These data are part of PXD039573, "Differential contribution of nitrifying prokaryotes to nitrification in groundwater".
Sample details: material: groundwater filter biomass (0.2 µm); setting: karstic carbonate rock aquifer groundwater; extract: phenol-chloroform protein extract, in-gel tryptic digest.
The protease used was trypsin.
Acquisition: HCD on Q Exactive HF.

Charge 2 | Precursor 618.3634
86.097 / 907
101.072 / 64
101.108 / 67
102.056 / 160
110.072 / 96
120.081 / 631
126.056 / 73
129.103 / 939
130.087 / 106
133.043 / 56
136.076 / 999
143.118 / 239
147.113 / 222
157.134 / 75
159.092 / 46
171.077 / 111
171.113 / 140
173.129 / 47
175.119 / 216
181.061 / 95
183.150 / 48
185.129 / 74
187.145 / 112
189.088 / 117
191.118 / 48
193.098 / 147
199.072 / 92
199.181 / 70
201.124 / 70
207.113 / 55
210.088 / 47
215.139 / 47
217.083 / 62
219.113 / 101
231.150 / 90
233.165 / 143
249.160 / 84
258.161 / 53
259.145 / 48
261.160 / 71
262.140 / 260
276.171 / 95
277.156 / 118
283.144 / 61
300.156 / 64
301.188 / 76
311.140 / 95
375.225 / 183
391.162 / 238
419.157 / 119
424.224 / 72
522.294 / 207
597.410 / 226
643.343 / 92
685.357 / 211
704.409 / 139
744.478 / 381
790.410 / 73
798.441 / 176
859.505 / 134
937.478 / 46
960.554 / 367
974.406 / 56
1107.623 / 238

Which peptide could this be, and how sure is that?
{"KFTDFPLLVR": "99%"}

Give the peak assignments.
86.10 is immonium L/I; 101.11 is a1; 120.08 is immonium F; 175.12 is y1; 258.16 is b2-H2O; 259.15 is b2-NH3; 276.17 is b2; 597.41 is y5; 744.48 is y6; 859.51 is y7; 960.55 is y8; 1107.62 is y9

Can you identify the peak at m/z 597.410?
The peak at m/z 597.410 belongs to y5, i.e. the last 5 residues (PLLVR), charge 1+.

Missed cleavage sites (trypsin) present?
n = 1; after K1.

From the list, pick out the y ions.
y1, y5, y6, y7, y8 and y9.